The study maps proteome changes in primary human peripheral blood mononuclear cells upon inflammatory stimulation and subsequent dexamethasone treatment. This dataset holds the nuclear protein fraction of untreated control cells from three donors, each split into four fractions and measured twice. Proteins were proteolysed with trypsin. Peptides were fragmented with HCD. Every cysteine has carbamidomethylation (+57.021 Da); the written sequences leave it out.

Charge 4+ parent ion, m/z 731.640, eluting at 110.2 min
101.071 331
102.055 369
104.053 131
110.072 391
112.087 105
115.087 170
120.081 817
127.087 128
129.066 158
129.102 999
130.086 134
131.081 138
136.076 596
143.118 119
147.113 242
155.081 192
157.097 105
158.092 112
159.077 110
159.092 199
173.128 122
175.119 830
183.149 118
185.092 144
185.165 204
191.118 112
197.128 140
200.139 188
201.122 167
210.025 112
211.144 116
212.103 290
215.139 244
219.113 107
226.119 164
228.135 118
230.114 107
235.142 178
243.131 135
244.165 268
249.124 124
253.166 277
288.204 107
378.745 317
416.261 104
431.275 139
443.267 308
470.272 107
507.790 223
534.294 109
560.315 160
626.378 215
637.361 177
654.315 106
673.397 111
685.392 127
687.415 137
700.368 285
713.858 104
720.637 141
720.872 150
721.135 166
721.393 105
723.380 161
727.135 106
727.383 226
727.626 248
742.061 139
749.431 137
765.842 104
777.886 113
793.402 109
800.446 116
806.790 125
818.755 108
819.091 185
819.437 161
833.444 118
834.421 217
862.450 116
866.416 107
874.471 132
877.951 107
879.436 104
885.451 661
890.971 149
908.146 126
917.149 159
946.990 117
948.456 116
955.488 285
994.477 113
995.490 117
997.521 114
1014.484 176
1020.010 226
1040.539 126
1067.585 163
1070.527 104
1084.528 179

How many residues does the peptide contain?
Peptide length = 24 residues.

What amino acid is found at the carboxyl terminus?
Arginine (R).

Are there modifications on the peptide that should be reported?
None.

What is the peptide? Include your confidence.
#1 LRAETEQGEQQRQLLEEELARLQR (99%)

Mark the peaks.
101.071 immonium Q, 102.055 immonium E, 112.087 immonium R-NH3, 127.087 b2-NH3++, 158.092 y1-NH3, 175.119 y1, 215.139 y5+++, 253.166 b2-NH3, 378.745 y6++, 416.261 y3, 443.267 y7++, 470.272 b4, 507.790 y8++, 626.378 y5-NH3, 637.361 y15+++, 685.392 y11++, 700.368 b6, 713.858 b12++, 727.135 parent-H2O++++, 727.383 parent-NH3++++, 742.061 y18+++, 749.431 y12++, 777.886 b13++, 818.755 y20+++, 819.091 y20+++ iso1, 834.421 b14++, 874.471 b22+++, 885.451 b8, 890.971 b15++, 917.149 b23+++, 946.990 b16-NH3++, 955.488 b16++, 1014.484 b9, 1020.010 b17++, 1084.528 b18++

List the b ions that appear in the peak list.
b4, b6, b8, b9, b12, b13, b14, b15, b16, b17, b18, b22 and b23.

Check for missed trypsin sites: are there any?
Total missed: 3 (after R2, R12 and R21).